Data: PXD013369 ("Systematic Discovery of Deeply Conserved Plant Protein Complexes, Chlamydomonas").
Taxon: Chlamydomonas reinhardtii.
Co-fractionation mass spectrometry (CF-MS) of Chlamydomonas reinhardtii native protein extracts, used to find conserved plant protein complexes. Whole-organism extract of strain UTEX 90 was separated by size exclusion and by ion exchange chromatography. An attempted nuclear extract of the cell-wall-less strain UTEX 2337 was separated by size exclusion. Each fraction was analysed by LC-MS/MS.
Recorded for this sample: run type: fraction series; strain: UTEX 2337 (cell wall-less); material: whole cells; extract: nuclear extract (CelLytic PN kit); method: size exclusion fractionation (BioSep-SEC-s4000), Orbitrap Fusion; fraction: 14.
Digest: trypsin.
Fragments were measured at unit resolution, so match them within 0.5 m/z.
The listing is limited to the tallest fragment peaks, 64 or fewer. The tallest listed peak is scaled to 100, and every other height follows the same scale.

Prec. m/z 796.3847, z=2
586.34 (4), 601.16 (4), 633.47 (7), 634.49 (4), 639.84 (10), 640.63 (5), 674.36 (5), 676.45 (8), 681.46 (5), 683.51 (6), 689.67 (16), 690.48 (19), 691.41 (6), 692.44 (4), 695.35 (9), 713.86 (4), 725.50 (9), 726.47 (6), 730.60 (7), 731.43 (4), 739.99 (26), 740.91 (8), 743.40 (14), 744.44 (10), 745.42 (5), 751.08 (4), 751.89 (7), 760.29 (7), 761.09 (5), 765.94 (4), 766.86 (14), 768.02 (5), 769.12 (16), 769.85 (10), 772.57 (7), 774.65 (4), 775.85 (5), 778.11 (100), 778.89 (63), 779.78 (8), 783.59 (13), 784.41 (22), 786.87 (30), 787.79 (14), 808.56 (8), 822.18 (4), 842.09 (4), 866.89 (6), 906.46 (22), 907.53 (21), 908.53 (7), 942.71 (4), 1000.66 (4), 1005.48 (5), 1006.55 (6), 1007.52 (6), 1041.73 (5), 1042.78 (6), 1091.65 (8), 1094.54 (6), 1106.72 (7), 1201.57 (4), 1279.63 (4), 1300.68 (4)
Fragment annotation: {"695.35": "y7", "808.56": "y8 +L", "1201.57": "y11 +MDF", "1300.68": "y12 +V", "784.41": "b6", "1041.73": "b9 +LGS", "1094.54": "b10-H2O"}
Proposed peptide: YQVMDFLGSAAFSR
Confidence: fairly confident
Runners-up: none found
Monoisotopic mass: 1590.7501 Da
Share of listed intensity explained: 9%
Backbone bonds with an ion: 5 of 13
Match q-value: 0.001
Neutral mass: 1590.755 Da